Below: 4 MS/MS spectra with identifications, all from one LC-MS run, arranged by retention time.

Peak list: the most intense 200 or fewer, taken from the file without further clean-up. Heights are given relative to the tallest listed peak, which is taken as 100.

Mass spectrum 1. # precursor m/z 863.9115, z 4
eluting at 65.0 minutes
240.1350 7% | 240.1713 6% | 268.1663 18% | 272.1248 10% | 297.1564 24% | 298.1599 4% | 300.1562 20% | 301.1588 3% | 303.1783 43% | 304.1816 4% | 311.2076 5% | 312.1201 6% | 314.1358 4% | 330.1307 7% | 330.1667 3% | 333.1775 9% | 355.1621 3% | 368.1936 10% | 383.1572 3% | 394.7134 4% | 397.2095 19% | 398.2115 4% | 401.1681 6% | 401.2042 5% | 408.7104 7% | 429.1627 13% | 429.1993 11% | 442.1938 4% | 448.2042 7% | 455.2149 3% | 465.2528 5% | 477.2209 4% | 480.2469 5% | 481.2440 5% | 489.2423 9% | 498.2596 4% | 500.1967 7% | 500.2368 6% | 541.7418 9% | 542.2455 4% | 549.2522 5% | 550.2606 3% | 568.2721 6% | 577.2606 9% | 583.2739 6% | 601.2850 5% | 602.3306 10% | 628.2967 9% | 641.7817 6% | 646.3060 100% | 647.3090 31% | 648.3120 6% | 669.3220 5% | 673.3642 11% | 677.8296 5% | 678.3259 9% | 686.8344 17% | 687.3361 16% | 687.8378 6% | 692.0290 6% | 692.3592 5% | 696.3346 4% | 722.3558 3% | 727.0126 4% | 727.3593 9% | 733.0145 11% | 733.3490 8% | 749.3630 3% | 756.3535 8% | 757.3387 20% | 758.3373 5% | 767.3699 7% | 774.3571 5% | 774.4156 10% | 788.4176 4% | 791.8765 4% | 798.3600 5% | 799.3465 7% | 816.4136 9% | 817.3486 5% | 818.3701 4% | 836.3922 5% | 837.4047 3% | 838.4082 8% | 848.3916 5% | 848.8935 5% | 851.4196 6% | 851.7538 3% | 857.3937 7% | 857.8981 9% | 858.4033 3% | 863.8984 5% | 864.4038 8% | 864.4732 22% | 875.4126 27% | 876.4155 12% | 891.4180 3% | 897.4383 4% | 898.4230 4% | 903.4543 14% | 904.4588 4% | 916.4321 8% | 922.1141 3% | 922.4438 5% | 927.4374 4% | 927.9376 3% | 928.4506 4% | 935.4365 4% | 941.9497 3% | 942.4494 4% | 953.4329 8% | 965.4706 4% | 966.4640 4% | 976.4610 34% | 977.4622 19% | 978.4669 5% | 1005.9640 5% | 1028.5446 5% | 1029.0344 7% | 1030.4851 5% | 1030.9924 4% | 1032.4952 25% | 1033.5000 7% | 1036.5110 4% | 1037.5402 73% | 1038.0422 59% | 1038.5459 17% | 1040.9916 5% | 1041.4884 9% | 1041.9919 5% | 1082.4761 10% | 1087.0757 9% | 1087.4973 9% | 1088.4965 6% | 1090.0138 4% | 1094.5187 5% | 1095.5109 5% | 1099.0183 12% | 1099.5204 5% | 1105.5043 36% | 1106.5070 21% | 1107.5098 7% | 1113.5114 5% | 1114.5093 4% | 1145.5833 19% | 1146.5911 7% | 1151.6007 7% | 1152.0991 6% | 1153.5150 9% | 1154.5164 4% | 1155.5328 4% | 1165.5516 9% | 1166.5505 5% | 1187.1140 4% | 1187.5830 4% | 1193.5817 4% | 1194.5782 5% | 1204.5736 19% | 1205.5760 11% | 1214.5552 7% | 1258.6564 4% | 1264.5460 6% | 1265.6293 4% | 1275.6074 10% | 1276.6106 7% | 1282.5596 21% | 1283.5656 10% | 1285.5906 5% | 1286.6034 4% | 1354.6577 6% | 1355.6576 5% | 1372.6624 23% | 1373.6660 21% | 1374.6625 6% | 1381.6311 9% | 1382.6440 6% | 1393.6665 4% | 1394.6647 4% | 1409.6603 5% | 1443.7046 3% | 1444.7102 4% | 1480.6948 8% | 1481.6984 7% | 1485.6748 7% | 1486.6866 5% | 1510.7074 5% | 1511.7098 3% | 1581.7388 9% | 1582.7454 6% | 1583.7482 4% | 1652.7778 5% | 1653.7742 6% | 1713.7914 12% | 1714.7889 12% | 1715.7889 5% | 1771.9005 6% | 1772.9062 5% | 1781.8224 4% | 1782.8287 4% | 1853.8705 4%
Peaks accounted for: [(333.1775, "y3"), (448.2042, "y4"), (549.2522, "y5"), (646.3060, "y6"), (875.4126, "y8"), (976.4610, "y9"), (1105.5043, "y10"), (1204.5736, "y11"), (1275.6074, "y12"), (1372.6624, "y13"), (686.8344, "y13(2+)"), (1443.7046, "y14"), (722.3558, "y14(2+)"), (300.1562, "b3"), (429.1993, "b4"), (500.2368, "b5"), (601.2850, "b6"), (916.4321, "b9"), (1713.7914, "b16"), (857.3937, "b16(2+)"), (1040.9916, "b20(2+)"), (1653.7742, "b32(2+)"), (628.2967, "y6-18"), (756.3535, "y7-18"), (757.3387, "y7-17"), (1087.4973, "y10-18"), (1354.6577, "y13-18"), (677.8296, "y13-18(2+)"), (678.3259, "y13-17(2+)"), (583.2739, "b6-18"), (799.3465, "b8-18"), (898.4230, "b9-18"), (848.3916, "b16-18(2+)"), (401.2042, "a4"), (240.1350, "APA internal"), (268.1663, "PAV internal"), (272.1248, "AEA internal"), (297.1564, "PAQ internal"), (312.1201, "EAE-18 internal"), (314.1358, "PTD internal"), (330.1307, "EAE internal"), (330.1667, "VET internal"), (368.1936, "PAQA internal"), (397.2095, "PAVE internal"), (401.1681, "EAEA internal"), (429.1627, "PTDD internal"), (442.1938, "QPTD internal"), (498.2596, "PAVET internal"), (500.1967, "PTDDA internal"), (298.1599, "PAQ internal M+1"), (301.1588, "b3 M+1"), (398.2115, "PAVE internal M+1"), (550.2606, "y5 M+1"), (647.3090, "y6 M+1"), (648.3120, "y6 M+2"), (687.3361, "y13(2+) M+1"), (687.8378, "y13(2+) M+2"), (758.3373, "y7-17 M+1"), (848.8935, "b16-18(2+) M+1"), (857.8981, "b16(2+) M+1"), (858.4033, "b16(2+) M+2"), (876.4155, "y8 M+1"), (977.4622, "y9 M+1"), (978.4669, "y9 M+2"), (1041.4884, "b20(2+) M+1"), (1041.9919, "b20(2+) M+2"), (1088.4965, "y10-18 M+1"), (1106.5070, "y10 M+1"), (1107.5098, "y10 M+2"), (1205.5760, "y11 M+1"), (1276.6106, "y12 M+1"), (1355.6576, "y13-18 M+1"), (1373.6660, "y13 M+1"), (1374.6625, "y13 M+2"), (1444.7102, "y14 M+1"), (1714.7889, "b16 M+1"), (1715.7889, "b16 M+2")]
Proposed peptides:
1) VEAEATSEVETVTHTEPAQAPAVETTQPTDDAK - very strong
Intensity explained: 48%
Source protein: A kinase (PRKA) anchor protein 12b (akap12b, A0A0R4IC31)
Residues: 373-405
Neutral mass: 3451.617 Da

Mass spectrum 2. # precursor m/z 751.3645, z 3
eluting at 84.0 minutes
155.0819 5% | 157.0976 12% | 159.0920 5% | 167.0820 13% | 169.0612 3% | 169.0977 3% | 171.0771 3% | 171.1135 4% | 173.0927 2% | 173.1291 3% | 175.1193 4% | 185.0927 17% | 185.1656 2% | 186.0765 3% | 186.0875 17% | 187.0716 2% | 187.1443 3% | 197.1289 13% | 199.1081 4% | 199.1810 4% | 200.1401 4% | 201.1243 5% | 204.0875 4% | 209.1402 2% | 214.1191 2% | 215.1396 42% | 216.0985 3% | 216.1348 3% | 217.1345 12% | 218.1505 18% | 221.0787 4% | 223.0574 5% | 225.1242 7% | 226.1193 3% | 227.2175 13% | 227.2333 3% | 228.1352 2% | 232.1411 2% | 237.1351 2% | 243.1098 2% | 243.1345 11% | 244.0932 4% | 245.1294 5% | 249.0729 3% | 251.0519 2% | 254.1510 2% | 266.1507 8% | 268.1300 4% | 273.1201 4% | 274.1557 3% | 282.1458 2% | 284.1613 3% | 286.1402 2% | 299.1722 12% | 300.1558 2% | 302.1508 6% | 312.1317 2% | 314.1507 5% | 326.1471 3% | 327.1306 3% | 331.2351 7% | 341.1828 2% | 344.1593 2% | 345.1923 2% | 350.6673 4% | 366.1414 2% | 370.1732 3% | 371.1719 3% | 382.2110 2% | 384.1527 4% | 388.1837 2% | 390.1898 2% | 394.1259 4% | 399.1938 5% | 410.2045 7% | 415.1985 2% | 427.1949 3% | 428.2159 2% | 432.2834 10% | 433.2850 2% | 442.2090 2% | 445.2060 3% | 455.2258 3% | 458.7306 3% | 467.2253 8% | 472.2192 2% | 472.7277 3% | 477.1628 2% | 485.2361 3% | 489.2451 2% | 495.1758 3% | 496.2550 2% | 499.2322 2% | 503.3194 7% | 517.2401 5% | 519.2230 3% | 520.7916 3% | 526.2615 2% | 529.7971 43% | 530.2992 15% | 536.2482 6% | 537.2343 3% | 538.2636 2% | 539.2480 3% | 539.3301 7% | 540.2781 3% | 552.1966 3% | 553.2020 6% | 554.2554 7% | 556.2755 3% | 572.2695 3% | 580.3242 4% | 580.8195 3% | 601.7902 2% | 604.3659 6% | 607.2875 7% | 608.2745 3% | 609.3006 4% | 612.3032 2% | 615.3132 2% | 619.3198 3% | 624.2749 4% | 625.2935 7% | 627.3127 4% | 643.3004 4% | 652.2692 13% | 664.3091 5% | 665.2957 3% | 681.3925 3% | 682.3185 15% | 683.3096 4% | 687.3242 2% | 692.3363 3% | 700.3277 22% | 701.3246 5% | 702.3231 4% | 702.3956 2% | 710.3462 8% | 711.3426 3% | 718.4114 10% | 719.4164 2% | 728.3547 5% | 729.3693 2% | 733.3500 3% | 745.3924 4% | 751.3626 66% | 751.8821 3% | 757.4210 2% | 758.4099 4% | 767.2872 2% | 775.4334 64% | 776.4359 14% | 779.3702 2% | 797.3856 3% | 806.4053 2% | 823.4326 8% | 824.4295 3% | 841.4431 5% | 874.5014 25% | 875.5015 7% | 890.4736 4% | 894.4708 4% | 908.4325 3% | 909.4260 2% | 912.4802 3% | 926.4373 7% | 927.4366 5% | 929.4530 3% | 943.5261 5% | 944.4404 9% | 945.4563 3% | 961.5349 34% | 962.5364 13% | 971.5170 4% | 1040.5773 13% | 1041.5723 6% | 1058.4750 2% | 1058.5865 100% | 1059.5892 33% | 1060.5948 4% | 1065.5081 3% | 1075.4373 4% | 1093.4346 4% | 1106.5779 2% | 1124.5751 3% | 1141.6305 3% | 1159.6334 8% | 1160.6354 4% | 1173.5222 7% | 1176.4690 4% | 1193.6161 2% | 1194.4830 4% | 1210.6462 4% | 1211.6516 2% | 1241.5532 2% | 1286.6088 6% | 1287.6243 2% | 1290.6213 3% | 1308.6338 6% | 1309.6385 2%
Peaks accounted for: [(218.1505, "y2"), (331.2351, "y3"), (432.2834, "y4"), (503.3194, "y5"), (604.3659, "y6"), (718.4114, "y7"), (775.4334, "y8"), (874.5014, "y9"), (961.5349, "y10"), (1058.5865, "y11"), (529.7971, "y11(2+)"), (1159.6334, "y12"), (580.3242, "y12(2+)"), (1308.6338, "y13"), (728.3547, "y14(2+)"), (243.1345, "b2"), (300.1558, "b3"), (428.2159, "b4"), (485.2361, "b5"), (572.2695, "b6"), (643.3004, "b7"), (700.3277, "b8"), (797.3856, "b9"), (200.1401, "y2-18"), (201.1243, "y2-17"), (757.4210, "y8-18"), (758.4099, "y8-17"), (943.5261, "y10-18"), (1040.5773, "y11-18"), (520.7916, "y11-18(2+)"), (1141.6305, "y12-18"), (1290.6213, "y13-18"), (225.1242, "b2-18"), (282.1458, "b3-18"), (410.2045, "b4-18"), (467.2253, "b5-18"), (554.2554, "b6-18"), (625.2935, "b7-18"), (682.3185, "b8-18"), (779.3702, "b9-18"), (926.4373, "b10-18"), (1075.4373, "b11-18"), (215.1396, "a2"), (615.3132, "a7"), (751.3626, "prec(3+)"), (155.0819, "GP internal"), (157.0976, "VG internal"), (167.0820, "PS-18 internal"), (171.1135, "IG internal"), (173.0927, "TA internal"), (185.0927, "PS internal"), (186.0875, "GQ internal"), (199.1081, "TP internal"), (216.0985, "NT internal"), (217.1345, "PF-28 internal"), (223.0574, "C[+45.9877]T-28 internal"), (226.1193, "AGP internal"), (243.1098, "GQG internal"), (245.1294, "PF internal"), (251.0519, "C[+45.9877]T internal"), (266.1507, "PSV-18 internal"), (268.1300, "TPS-18 internal"), (273.1201, "QGS internal"), (284.1613, "PSV internal"), (286.1402, "TPS internal"), (299.1722, "IGQ internal"), (302.1508, "GPF internal"), (341.1828, "PSVG internal"), (344.1593, "QGSA internal"), (388.1837, "NTAT internal"), (394.1259, "PFC[+45.9877] internal"), (455.2258, "PSVGN internal"), (495.1758, "PFC[+45.9877]T internal"), (556.2755, "PSVGNT internal"), (433.2850, "y4 M+1"), (530.2992, "y11(2+) M+1"), (701.3246, "b8 M+1"), (702.3231, "b8 M+2"), (719.4164, "y7 M+1"), (776.4359, "y8 M+1"), (875.5015, "y9 M+1"), (927.4366, "b10-18 M+1"), (962.5364, "y10 M+1"), (1041.5723, "y11-18 M+1"), (1059.5892, "y11 M+1"), (1060.5948, "y11 M+2"), (1160.6354, "y12 M+1"), (1309.6385, "y13 M+1")]
Proposed peptides:
1) EIGQGSAGPFC[+45.9877]TPSVGNTATIAK - strong
Source protein: Double-stranded RNA-binding protein Staufen homolog 2 (stau2, Q7ZW47)
Residues: 442-464
Neutral mass: 2251.072 Da

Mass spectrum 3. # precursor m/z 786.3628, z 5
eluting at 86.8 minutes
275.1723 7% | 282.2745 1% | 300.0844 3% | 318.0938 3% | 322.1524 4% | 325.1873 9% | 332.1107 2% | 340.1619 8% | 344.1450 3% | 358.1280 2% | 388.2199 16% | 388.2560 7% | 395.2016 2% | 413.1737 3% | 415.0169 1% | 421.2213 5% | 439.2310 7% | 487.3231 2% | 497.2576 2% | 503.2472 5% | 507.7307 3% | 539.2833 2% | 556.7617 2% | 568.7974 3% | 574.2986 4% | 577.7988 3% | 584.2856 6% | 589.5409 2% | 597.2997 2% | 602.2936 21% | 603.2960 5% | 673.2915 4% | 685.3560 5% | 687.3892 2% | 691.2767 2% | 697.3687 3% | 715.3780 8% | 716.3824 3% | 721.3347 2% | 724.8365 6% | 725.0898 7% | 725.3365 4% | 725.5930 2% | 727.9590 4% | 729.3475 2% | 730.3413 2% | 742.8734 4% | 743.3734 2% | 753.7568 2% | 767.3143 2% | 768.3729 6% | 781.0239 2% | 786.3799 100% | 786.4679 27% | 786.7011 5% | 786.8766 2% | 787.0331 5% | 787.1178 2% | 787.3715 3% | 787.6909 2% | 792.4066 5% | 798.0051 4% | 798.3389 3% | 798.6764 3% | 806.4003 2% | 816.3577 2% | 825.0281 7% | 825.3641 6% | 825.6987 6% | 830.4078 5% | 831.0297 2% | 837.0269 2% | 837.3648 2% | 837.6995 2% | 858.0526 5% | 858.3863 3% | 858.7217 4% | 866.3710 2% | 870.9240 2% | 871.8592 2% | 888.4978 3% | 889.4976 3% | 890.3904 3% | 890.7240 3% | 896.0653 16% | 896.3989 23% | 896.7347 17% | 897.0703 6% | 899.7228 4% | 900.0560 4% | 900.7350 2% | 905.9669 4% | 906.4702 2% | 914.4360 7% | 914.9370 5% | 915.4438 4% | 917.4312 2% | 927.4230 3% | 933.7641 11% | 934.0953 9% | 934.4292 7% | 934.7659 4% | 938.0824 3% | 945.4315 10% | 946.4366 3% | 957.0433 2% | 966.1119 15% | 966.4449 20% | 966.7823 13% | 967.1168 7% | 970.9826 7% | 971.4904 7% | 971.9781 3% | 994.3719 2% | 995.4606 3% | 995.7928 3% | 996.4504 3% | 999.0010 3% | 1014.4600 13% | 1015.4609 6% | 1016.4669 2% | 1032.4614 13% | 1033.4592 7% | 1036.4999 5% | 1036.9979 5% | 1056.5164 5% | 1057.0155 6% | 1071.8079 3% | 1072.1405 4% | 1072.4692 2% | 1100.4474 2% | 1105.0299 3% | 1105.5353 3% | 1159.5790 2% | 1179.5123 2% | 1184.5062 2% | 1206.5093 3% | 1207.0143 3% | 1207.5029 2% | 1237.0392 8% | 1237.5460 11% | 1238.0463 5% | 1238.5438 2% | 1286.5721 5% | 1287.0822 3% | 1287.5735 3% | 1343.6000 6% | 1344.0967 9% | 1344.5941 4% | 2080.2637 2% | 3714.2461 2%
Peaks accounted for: [(275.1723, "y2"), (388.2560, "y3"), (487.3231, "y4"), (888.4978, "y8"), (577.7988, "y10(2+)"), (806.4003, "y14(2+)"), (870.9240, "y15(2+)"), (914.4360, "y16(2+)"), (970.9826, "y17(2+)"), (1036.4999, "y18(2+)"), (1105.0299, "y19(2+)"), (1237.0392, "y21(2+)"), (825.0281, "y21(3+)"), (1286.5721, "y22(2+)"), (858.0526, "y22(3+)"), (1343.6000, "y23(2+)"), (896.0653, "y23(3+)"), (933.7641, "y24(3+)"), (966.1119, "y25(3+)"), (1071.8079, "y28(3+)"), (340.1619, "b3"), (439.2310, "b4"), (602.2936, "b5"), (715.3780, "b6"), (830.4078, "b7"), (945.4315, "b8"), (1032.4614, "b9"), (568.7974, "y10-18(2+)"), (322.1524, "b3-18"), (421.2213, "b4-18"), (584.2856, "b5-18"), (697.3687, "b6-18"), (927.4230, "b8-18"), (1014.4600, "b9-18"), (507.7307, "b9-18(2+)"), (574.2986, "a5"), (300.0844, "DDS-18 internal"), (318.0938, "DDS internal"), (325.1873, "PIN internal"), (344.1450, "IDD internal"), (539.2833, "PINVD internal"), (603.2960, "b5 M+1"), (716.3824, "b6 M+1"), (825.3641, "y21(3+) M+1"), (825.6987, "y21(3+) M+2"), (858.3863, "y22(3+) M+1"), (858.7217, "y22(3+) M+2"), (889.4976, "y8 M+1"), (896.3989, "y23(3+) M+1"), (896.7347, "y23(3+) M+2"), (897.0703, "y23(3+) M+3"), (914.9370, "y16(2+) M+1"), (915.4438, "y16(2+) M+2"), (934.0953, "y24(3+) M+1"), (934.4292, "y24(3+) M+2"), (934.7659, "y24(3+) M+3"), (946.4366, "b8 M+1"), (966.4449, "y25(3+) M+1"), (966.7823, "y25(3+) M+2"), (967.1168, "y25(3+) M+3"), (971.4904, "y17(2+) M+1"), (1015.4609, "b9-18 M+1"), (1016.4669, "b9-18 M+2"), (1033.4592, "b9 M+1"), (1036.9979, "y18(2+) M+1"), (1072.1405, "y28(3+) M+1"), (1072.4692, "y28(3+) M+2"), (1105.5353, "y19(2+) M+1"), (1237.5460, "y21(2+) M+1"), (1238.0463, "y21(2+) M+2"), (1238.5438, "y21(2+) M+3"), (1287.0822, "y22(2+) M+1"), (1287.5735, "y22(2+) M+2"), (1344.0967, "y23(2+) M+1"), (1344.5941, "y23(2+) M+2")]
Proposed peptides:
1) THTVYIDDSPINVDC[+45.9877]HMISEGREDEHGGWTVIQK - strong
Source protein: Microfibril-associated glycoprotein 4-like (LOC100334800, A0A2R8PYX8)
Residues: 44-77
Neutral mass: 3926.778 Da

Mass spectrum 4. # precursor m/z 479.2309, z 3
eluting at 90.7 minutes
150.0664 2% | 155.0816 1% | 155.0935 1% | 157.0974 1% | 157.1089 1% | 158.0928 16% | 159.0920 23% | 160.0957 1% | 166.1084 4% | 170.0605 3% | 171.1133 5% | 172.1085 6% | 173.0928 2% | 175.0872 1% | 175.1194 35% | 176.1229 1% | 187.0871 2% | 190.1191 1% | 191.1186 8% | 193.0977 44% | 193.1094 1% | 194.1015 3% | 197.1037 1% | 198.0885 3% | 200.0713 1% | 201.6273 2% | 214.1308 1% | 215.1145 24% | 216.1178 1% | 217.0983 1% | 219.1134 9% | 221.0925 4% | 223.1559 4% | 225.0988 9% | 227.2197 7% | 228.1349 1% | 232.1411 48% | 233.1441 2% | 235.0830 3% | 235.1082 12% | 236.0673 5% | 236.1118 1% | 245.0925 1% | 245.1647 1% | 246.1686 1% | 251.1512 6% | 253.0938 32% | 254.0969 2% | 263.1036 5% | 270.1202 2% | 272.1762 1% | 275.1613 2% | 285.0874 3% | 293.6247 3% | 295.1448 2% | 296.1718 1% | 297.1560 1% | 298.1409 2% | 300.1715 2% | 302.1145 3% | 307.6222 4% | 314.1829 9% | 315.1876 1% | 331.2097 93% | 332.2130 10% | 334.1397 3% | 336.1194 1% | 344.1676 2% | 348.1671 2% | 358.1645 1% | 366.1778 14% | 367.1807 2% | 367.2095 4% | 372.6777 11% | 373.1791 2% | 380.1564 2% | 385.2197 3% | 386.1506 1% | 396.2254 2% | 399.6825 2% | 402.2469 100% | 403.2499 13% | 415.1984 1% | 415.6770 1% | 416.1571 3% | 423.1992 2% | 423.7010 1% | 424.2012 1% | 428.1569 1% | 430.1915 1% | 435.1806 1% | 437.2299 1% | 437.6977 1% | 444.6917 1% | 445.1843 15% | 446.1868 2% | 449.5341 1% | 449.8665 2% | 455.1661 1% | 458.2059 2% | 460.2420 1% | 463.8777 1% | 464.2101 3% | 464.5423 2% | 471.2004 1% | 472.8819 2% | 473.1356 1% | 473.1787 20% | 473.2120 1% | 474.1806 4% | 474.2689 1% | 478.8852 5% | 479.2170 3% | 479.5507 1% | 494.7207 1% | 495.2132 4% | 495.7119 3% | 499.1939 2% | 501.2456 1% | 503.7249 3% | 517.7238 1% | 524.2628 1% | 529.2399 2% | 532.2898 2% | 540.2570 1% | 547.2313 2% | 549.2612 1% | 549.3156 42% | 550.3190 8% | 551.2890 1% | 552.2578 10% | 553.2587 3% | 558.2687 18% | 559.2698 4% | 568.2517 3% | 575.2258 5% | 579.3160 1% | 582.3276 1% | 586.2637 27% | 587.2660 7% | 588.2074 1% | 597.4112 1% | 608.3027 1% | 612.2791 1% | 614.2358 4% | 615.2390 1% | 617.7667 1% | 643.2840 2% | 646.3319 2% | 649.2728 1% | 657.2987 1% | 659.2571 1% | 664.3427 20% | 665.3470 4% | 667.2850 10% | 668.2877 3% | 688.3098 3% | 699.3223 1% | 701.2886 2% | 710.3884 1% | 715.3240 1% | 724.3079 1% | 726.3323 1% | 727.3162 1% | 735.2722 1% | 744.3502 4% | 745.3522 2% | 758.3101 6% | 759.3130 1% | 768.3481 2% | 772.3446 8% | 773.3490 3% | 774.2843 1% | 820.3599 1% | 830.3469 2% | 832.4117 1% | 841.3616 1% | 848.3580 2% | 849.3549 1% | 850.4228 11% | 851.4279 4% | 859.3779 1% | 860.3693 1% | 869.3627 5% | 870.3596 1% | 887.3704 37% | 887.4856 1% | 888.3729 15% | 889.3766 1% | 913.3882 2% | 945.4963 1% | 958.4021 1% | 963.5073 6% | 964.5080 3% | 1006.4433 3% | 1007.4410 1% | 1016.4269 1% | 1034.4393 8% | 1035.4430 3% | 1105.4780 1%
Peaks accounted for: [(175.1194, "y1"), (232.1411, "y2"), (331.2097, "y3"), (166.1084, "y3(2+)"), (402.2469, "y4"), (201.6273, "y4(2+)"), (549.3156, "y5"), (275.1613, "y5(2+)"), (664.3427, "y6"), (850.4228, "y7"), (963.5073, "y8"), (608.3027, "y10(2+)"), (221.0925, "b2"), (336.1194, "b3"), (473.1787, "b4"), (586.2637, "b5"), (772.3446, "b6"), (887.3704, "b7"), (1034.4393, "b8"), (517.7238, "b8(2+)"), (1105.4780, "b9"), (157.1089, "y1-18"), (158.0928, "y1-17"), (214.1308, "y2-18"), (215.1145, "y2-17"), (314.1829, "y3-17"), (385.2197, "y4-17"), (532.2898, "y5-17"), (646.3319, "y6-18"), (832.4117, "y7-18"), (945.4963, "y8-18"), (455.1661, "b4-18"), (568.2517, "b5-18"), (869.3627, "b7-18"), (435.1806, "b7-18(2+)"), (1016.4269, "b8-18"), (193.0977, "a2"), (445.1843, "a4"), (558.2687, "a5"), (744.3502, "a6"), (859.3779, "a7"), (1006.4433, "a8"), (157.0974, "VG internal"), (171.1133, "AV internal"), (191.1186, "FA-28 internal"), (219.1134, "FA internal"), (223.1559, "HL-28 internal"), (225.0988, "DH-28 internal"), (228.1349, "AVG internal"), (235.1082, "DF-28 internal"), (251.1512, "HL internal"), (253.0938, "DH internal"), (263.1036, "DF internal"), (272.1762, "LW-28 internal"), (300.1715, "LW internal"), (302.1145, "WD internal"), (334.1397, "DFA internal"), (366.1778, "DHL internal"), (415.1984, "LWD internal"), (416.1571, "YDH internal"), (437.2299, "HLW internal"), (529.2399, "YDHL internal"), (552.2578, "DHLW internal"), (159.0920, "immonium W"), (160.0957, "immonium W M+1"), (176.1229, "y1 M+1"), (194.1015, "a2 M+1"), (216.1178, "y2-17 M+1"), (233.1441, "y2 M+1"), (236.1118, "DF-28 internal M+1"), (254.0969, "DH internal M+1"), (315.1876, "y3-17 M+1"), (332.2130, "y3 M+1"), (367.1807, "DHL internal M+1"), (403.2499, "y4 M+1"), (446.1868, "a4 M+1"), (474.1806, "b4 M+1"), (550.3190, "y5 M+1"), (553.2587, "DHLW internal M+1"), (559.2698, "a5 M+1"), (587.2660, "b5 M+1"), (665.3470, "y6 M+1"), (745.3522, "a6 M+1"), (773.3490, "b6 M+1"), (851.4279, "y7 M+1"), (870.3596, "b7-18 M+1"), (888.3729, "b7 M+1"), (889.3766, "b7 M+2"), (964.5080, "y8 M+1"), (1007.4410, "a8 M+1"), (1035.4430, "b8 M+1")]
Proposed peptides:
1) GYDHLWDFAVGR - very strong
Intensity explained: 81%
Source protein: Zona pellucida protein AX 4 (zpax4, F1R4N4)
Residues: 530-541
Neutral mass: 1434.671 Da

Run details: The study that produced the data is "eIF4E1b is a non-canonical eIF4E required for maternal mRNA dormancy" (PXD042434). The sample is from Danio rerio. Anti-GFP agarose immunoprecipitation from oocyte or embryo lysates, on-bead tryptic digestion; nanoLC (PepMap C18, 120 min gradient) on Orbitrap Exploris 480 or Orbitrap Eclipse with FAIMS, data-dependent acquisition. Proteolysis: trypsin. Precursors were fragmented using HCD.